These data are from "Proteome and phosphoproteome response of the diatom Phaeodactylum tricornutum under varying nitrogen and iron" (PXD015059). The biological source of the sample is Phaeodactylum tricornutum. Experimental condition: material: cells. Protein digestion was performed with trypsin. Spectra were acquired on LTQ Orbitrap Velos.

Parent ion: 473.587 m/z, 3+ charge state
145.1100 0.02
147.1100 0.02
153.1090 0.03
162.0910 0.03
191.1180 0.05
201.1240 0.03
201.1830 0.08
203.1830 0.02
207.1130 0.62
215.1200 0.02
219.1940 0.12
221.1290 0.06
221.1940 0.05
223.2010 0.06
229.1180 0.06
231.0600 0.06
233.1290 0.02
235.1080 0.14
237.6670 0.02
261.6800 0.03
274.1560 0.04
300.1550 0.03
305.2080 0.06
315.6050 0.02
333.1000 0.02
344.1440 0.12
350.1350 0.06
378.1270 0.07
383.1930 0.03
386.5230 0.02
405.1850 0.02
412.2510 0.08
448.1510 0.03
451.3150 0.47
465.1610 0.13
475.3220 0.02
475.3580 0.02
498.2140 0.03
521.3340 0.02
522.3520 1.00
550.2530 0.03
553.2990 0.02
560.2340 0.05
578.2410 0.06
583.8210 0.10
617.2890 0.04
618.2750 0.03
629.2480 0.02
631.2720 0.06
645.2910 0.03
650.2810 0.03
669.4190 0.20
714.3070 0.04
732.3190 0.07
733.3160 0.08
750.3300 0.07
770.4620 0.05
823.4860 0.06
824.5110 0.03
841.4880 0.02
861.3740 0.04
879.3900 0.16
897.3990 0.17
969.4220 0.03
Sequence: SFDDLATFAK(itraq8) [99%]
PTMs: an iTRAQ 8-plex tag on K10; Chemical formula: C58[13C]7H99N14[15N]O20; Bond coverage: 8 of 9; Protein match: Thioredoxin domain-containing protein (PTTT1_LOCUS926, A0A8J9T430); Organism: Phaeodactylum tricornutum; Precursor neutral mass: 1417.739 Da; Stretches of unproven order: S1-F2
Labelled peaks: {"201.1240": "int. DL-CO", "207.1130": "a2", "229.1180": "int. DL", "231.0600": "int. DD", "235.1080": "b2", "261.6800": "y2^2", "300.1550": "int. DLA", "344.1440": "int. DDL", "350.1350": "b3", "378.1270": "int. FDD", "412.2510": "y5-H2O^2", "451.3150": "y1", "465.1610": "b4", "522.3520": "y2", "560.2340": "b5-H2O", "578.2410": "b5", "583.8210": "y8-H2O^2", "631.2720": "b6-H2O", "669.4190": "y3", "732.3190": "b7-H2O", "750.3300": "b7", "770.4620": "y4", "823.4860": "y5-H2O", "879.3900": "b8-H2O", "897.3990": "b8"}